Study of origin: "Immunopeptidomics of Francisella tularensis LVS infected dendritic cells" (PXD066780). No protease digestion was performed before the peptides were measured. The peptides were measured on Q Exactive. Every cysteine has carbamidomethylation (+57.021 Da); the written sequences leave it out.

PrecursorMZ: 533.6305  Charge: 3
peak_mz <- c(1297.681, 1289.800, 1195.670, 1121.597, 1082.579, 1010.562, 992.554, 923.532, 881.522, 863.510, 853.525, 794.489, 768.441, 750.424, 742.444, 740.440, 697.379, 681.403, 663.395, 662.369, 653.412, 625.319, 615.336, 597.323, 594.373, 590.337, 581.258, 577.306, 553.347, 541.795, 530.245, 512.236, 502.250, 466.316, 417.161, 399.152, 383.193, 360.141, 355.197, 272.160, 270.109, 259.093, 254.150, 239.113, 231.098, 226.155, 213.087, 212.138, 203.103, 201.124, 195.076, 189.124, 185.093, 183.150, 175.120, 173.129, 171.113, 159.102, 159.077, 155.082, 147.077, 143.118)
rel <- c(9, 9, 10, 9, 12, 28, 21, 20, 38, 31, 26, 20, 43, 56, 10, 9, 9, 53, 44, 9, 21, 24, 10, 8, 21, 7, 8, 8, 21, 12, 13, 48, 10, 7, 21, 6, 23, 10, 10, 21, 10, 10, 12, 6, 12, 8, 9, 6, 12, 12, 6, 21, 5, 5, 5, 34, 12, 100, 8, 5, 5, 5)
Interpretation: LGTEEISPRVLQSLG 99%
Modified residues: none
Theoretical neutral mass: 1597.8675 Da
Explained intensity: 32%
Cleavages seen: 7 of 14
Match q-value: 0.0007
Species: Mus musculus
Neutral mass: 1597.870 Da
Residues the ladder does not order: L1-G2, I6-V10, L14-G15
Identified fragments: [(143.118, "a2"), (171.113, "b2"), (189.124, "y2"), (254.150, "b3-H2O"), (272.160, "b3"), (360.141, "internal-TEE"), (383.193, "b4-H2O"), (417.161, "internal-GTEE"), (466.316, "internal-PRVL"), (502.250, "a5"), (512.236, "b5-H2O"), (530.245, "b5"), (541.795, "b10++"), (594.373, "internal-PRVLQ"), (625.319, "b6-H2O"), (662.369, "b12++"), (681.403, "internal-PRVLQS"), (1082.579, "b10"), (1195.670, "b11")]